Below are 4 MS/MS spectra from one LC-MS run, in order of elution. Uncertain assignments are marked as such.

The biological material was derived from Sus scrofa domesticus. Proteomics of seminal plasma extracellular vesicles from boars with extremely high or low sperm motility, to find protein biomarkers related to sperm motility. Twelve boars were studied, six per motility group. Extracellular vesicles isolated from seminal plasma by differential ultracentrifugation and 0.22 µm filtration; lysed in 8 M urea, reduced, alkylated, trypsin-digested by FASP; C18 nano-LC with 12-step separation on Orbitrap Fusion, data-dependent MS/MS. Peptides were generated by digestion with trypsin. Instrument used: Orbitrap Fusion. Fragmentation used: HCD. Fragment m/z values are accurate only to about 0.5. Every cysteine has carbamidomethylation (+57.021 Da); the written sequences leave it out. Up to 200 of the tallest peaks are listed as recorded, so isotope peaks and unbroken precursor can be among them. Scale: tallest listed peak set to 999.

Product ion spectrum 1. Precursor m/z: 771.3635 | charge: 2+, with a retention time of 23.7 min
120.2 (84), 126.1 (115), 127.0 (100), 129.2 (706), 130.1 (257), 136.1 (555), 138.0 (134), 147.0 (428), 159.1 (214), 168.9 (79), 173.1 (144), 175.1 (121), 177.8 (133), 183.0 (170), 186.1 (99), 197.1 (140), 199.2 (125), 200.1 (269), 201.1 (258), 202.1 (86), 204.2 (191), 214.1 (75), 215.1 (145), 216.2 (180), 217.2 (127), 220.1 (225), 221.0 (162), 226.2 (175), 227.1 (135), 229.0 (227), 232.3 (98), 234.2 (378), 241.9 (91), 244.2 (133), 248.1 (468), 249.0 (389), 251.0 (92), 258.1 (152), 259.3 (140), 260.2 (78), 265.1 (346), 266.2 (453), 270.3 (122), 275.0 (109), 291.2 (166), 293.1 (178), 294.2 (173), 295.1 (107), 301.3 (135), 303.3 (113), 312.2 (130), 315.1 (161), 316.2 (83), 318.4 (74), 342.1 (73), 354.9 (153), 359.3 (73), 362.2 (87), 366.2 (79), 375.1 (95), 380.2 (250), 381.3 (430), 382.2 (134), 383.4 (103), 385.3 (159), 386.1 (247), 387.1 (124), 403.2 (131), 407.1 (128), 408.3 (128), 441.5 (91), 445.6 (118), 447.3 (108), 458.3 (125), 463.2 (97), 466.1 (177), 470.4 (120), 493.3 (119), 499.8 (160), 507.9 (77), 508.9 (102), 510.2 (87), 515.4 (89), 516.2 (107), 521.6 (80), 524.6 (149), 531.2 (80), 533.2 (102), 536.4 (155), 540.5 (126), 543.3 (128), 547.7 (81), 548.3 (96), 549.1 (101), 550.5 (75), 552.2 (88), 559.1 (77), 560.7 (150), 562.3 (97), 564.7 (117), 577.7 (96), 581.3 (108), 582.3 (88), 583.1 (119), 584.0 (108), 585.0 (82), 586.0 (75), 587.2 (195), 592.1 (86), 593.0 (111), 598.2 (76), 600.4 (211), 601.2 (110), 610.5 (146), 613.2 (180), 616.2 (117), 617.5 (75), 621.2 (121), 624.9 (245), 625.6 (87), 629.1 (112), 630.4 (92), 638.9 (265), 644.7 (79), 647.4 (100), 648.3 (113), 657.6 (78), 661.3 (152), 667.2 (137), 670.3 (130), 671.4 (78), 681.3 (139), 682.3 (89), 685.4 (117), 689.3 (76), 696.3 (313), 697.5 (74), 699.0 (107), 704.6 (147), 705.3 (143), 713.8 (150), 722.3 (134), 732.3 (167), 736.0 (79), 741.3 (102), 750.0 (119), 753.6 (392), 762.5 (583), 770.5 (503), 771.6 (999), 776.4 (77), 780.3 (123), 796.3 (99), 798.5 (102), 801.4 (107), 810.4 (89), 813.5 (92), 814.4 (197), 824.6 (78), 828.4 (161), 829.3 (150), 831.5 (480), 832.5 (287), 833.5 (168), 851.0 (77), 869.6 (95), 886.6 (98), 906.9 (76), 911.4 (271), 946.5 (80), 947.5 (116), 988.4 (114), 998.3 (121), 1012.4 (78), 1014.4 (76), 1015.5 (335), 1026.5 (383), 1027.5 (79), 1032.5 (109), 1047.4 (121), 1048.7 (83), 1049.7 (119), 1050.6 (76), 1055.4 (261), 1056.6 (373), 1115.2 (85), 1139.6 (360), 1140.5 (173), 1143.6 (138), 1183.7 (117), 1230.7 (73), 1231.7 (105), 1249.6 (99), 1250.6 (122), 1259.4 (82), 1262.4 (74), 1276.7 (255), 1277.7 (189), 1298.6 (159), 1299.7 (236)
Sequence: QHHLN(deam)TNWEFSK (very likely); else QHHLNTN(deam)WEFSK (long shot)
The doubt is over which residue is modified.
Modifications: deamidation on N5 | Formula: C69H96N20O21 | Monoisotopic mass: 1540.7059 Da | Precursor mass error: +4.2 ppm | Organism: Sus scrofa
Ion assignments (first sequence):
- 147.0: y1
- 234.2: y2
- 381.3: y3
- 510.2: y4
- 696.3: y5
- 810.4: y6
- 911.4: y7
- 1026.5: y8
- 1139.6: y9
- 1276.7: y10
- 638.9: y10^2
- 266.2: b2
- 403.2: b3
- 516.2: b4
- 732.3: b6
- 1032.5: b8
- 129.2: y1-18
- 248.1: b2-18
- 386.1: b3-17
- 613.2: b5-18
- 828.4: b7-18
- 375.1: a3
- 762.5: precursor-18^2
- 120.2: imm. F
- 159.1: imm. W
- 382.2: y3 iso1
- 697.5: y5 iso1
- 1027.5: y8 iso1
- 1140.5: y9 iso1
- 1277.7: y10 iso1

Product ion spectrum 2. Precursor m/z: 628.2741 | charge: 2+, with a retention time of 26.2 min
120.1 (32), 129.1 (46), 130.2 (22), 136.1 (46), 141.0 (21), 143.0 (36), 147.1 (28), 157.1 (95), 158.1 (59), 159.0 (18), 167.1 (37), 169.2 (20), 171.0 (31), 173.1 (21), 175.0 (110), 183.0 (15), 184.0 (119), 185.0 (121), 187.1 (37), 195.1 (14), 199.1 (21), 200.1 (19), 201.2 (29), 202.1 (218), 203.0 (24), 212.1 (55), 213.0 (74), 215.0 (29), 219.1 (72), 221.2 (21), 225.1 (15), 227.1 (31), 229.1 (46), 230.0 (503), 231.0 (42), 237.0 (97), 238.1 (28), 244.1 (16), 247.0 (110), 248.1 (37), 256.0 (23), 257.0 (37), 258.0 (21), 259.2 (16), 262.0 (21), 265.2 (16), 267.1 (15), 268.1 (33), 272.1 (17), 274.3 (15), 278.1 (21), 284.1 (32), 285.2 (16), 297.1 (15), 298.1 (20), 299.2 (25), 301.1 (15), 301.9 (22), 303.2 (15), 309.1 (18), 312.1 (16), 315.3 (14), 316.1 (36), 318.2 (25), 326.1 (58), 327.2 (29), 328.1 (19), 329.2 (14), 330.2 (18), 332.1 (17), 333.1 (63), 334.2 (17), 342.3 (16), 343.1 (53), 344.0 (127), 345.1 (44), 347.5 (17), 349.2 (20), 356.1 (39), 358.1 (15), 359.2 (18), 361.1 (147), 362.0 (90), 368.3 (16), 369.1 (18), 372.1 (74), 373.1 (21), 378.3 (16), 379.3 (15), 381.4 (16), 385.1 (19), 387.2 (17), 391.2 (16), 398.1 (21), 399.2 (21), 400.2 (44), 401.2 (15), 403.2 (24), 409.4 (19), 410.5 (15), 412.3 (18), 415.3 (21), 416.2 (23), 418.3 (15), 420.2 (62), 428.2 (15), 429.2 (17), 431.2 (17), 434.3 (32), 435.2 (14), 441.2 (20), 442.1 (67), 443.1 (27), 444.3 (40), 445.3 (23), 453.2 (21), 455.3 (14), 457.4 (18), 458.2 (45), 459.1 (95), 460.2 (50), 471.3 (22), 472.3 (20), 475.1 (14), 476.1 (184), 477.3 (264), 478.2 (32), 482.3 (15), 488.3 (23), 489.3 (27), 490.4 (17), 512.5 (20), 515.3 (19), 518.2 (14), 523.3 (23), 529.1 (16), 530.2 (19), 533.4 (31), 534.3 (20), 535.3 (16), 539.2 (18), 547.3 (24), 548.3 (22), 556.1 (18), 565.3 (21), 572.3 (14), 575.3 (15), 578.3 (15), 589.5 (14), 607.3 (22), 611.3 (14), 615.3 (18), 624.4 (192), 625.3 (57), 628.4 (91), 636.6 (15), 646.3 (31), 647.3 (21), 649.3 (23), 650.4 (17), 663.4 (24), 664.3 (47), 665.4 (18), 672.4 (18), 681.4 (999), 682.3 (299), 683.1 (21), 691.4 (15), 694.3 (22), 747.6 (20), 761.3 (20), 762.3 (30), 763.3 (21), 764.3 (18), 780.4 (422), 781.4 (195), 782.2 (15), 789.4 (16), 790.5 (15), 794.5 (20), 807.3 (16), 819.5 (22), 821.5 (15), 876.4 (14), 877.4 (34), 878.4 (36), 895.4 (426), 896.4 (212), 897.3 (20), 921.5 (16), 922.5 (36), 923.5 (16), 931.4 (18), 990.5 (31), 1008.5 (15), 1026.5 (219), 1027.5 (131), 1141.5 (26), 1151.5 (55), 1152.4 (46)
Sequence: N(deam)NMDVGFGSGTR (toss-up); else NN(deam)MDVGFGSGTR (toss-up)
The doubt is over which residue is modified.
Ion assignments (first sequence):
- 175.0: y1
- 420.2: y4
- 477.3: y5
- 624.4: y6
- 681.4: y7
- 780.4: y8
- 895.4: y9
- 1026.5: y10
- 230.0: b2
- 361.1: b3
- 476.1: b4
- 157.1: y1-18
- 316.1: y3-17
- 403.2: y4-17
- 663.4: y7-18
- 664.3: y7-17
- 877.4: y9-18
- 878.4: y9-17
- 212.1: b2-18
- 213.0: b2-17
- 343.1: b3-18
- 344.0: b3-17
- 458.2: b4-18
- 459.1: b4-17
- 761.3: b7-18
- 202.1: a2
- 547.3: a5
- 120.1: imm. F
- 478.2: y5 iso1
- 625.3: y6 iso1
- 665.4: y7-17 iso1
- 682.3: y7 iso1
- 781.4: y8 iso1
- 896.4: y9 iso1
- 1027.5: y10 iso1

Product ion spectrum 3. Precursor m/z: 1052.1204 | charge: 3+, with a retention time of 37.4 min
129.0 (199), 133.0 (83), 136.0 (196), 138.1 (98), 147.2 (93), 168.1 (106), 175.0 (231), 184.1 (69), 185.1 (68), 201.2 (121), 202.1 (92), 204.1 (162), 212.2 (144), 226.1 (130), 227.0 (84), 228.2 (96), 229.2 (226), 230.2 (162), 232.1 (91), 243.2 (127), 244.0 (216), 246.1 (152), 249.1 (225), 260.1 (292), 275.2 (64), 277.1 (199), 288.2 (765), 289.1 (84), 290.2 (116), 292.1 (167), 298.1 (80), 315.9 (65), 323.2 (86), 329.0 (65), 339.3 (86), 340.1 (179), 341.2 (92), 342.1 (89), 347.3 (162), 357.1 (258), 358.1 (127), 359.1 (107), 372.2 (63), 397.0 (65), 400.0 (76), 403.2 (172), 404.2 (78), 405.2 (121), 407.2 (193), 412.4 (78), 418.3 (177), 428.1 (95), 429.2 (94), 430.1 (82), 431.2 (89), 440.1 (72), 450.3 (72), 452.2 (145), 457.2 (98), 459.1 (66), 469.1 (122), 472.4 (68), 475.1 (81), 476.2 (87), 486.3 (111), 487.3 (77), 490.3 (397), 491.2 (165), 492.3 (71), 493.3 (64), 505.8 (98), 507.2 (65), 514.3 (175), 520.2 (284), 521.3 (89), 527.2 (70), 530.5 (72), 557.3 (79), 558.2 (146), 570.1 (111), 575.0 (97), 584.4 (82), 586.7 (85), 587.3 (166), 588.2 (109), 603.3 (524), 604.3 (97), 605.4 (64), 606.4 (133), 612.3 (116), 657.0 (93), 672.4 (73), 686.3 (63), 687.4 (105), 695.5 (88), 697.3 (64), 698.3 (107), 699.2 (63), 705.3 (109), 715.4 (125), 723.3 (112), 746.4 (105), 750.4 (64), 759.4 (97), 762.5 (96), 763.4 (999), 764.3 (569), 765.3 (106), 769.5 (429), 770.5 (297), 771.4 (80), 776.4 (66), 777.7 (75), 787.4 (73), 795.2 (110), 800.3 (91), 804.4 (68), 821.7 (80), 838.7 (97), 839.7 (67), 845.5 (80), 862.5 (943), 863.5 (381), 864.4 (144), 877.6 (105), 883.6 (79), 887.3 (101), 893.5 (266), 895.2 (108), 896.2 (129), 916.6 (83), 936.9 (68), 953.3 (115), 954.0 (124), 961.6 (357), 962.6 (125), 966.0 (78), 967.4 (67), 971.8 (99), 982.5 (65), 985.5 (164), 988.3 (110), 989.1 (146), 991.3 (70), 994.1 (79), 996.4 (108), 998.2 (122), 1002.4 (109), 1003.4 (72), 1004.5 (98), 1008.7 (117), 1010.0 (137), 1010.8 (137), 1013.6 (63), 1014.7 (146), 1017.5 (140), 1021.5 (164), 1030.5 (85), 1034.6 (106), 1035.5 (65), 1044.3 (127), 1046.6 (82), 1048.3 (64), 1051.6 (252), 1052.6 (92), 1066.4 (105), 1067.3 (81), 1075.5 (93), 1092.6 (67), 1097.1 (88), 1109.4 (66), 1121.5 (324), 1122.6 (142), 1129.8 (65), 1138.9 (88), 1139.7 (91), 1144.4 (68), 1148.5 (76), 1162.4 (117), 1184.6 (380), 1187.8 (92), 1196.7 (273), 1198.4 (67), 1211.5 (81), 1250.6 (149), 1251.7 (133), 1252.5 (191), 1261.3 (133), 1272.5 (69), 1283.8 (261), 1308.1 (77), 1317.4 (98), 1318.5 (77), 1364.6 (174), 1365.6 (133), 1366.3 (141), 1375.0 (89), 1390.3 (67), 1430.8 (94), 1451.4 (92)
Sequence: NNQETKPSDEENSDNSNECVVCLSDLR as its M+1 isotope (very likely)
Modifications: only the fixed ones | Formula: C122H197N39O55S2 | Monoisotopic mass: 3152.3259 Da | Organism: Sus scrofa
Ion assignments:
- 175.0: y1
- 288.2: y2
- 403.2: y3
- 490.3: y4
- 603.3: y5
- 763.4: y6
- 862.5: y7
- 961.6: y8
- 1121.5: y9
- 1250.6: y10
- 1364.6: y11
- 229.2: b2
- 357.1: b3
- 486.3: b4
- 587.3: b5
- 715.4: b6
- 450.3: b8^2
- 1272.5: b11
- 1097.1: b19^2
- 746.4: y6-17
- 845.5: y7-17
- 340.1: b3-17
- 469.1: b4-17
- 697.3: b6-18
- 698.3: b6-17
- 996.4: b9-18
- 491.2: y4 iso1
- 604.3: y5 iso1
- 699.2: b6-17 iso1
- 764.3: y6 iso1
- 863.5: y7 iso1
- 962.6: y8 iso1
- 1122.6: y9 iso1
- 1251.7: y10 iso1
- 1365.6: y11 iso1

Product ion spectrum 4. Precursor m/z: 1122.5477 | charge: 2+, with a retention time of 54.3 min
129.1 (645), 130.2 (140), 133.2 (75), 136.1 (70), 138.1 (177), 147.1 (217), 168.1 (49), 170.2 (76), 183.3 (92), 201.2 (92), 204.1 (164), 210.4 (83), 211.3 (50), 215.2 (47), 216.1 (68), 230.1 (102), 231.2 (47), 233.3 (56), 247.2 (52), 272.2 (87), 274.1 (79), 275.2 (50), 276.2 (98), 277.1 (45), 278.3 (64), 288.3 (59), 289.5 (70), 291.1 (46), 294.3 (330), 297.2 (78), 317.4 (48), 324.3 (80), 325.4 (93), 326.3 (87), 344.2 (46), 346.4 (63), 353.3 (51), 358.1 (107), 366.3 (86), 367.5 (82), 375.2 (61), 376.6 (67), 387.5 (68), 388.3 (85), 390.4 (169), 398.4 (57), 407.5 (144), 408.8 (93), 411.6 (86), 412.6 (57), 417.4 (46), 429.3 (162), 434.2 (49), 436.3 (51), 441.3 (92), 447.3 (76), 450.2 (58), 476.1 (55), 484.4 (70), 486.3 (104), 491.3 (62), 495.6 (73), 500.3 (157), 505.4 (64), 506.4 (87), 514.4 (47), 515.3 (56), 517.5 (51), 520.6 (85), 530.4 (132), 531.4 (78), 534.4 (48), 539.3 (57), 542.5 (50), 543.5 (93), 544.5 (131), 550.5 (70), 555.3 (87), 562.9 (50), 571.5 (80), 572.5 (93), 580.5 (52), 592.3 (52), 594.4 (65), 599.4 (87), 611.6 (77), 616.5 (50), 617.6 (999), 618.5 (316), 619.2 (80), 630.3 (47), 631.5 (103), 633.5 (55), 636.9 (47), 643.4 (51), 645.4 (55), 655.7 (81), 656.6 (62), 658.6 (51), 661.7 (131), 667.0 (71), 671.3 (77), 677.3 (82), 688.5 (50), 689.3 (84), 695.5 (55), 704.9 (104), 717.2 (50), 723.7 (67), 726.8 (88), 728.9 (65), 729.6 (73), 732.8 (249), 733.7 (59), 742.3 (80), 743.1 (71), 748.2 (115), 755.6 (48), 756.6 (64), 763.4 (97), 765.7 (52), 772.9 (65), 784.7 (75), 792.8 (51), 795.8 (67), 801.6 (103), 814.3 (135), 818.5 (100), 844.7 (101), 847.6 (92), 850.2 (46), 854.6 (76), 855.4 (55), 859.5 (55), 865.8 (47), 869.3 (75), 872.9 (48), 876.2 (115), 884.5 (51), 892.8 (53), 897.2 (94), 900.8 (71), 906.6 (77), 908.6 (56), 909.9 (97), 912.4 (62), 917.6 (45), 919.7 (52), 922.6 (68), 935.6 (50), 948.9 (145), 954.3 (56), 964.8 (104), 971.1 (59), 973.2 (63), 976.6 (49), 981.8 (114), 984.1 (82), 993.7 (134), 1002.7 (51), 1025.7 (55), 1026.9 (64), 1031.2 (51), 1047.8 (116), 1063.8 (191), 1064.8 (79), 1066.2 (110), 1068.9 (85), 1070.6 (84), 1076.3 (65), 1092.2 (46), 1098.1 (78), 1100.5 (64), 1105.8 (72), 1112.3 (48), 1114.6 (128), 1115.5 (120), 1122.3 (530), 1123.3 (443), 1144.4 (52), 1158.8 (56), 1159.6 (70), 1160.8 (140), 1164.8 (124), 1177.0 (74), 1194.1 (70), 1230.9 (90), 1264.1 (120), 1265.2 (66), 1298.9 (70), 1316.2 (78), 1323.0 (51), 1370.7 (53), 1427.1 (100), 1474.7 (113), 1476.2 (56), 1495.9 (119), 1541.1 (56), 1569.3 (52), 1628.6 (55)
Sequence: FKNDQANYSLN(deam)TDDPLIFK (near certain)
Modifications: deamidation on N11 | Formula: C101H150N24O34 | Monoisotopic mass: 2243.0746 Da | Precursor mass error: +2.8 ppm | Organism: Sus scrofa
Ion assignments:
- 147.1: y1
- 294.3: y2
- 407.5: y3
- 520.6: y4
- 617.6: y5
- 732.8: y6
- 847.6: y7
- 948.9: y8
- 1063.8: y9
- 1427.1: y12
- 276.2: b2
- 390.4: b3
- 505.4: b4
- 633.5: b5
- 818.5: b7
- 981.8: b8
- 1068.9: b9
- 129.1: y1-18
- 1158.8: y10-18
- 616.5: b5-17
- 801.6: b7-17
- 1495.9: b13-17
- 618.5: y5 iso1
- 733.7: y6 iso1
- 1064.8: y9 iso1